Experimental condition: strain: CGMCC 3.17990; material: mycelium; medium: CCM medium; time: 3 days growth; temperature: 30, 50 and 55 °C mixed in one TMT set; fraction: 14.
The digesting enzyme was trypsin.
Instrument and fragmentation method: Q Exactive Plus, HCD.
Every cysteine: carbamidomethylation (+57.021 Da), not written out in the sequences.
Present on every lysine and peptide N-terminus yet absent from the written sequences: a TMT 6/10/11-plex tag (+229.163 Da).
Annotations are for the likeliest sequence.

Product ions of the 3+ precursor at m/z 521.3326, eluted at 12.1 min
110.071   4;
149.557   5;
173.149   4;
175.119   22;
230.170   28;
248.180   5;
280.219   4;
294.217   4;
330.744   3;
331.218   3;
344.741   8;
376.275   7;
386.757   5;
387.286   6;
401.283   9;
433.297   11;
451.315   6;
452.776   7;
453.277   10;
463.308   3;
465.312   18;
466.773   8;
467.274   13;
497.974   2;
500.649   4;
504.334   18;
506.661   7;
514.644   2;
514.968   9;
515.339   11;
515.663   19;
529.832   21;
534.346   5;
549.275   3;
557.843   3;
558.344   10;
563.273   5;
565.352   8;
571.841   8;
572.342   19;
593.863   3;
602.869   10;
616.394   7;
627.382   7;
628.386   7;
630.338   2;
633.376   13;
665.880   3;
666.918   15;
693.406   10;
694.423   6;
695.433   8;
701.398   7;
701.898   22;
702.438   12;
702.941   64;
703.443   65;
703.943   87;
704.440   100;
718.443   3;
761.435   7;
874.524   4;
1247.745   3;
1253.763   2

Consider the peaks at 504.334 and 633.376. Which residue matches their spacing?
The peaks are 129.042 apart, matching glutamate (E) with residue mass 129.043.

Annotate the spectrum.
* 230.17 = cleaved tag
* 331.22 = b1
* 344.74 = b2++
* 376.28 = y1
* 401.28 = b3++
* 433.30 = y2
* 465.31 = b4++
* 504.33 = y3
* 515.66 = precursor-NH3+++
* 529.83 = b5++
* 565.35 = b6++
* 593.86 = b7++
* 616.39 = y7++
* 633.38 = y4
* 761.44 = y5
* 874.52 = y6

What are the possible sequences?
1) TKLQEAGK [confident, 99%]

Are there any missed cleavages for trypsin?
1 (after K2).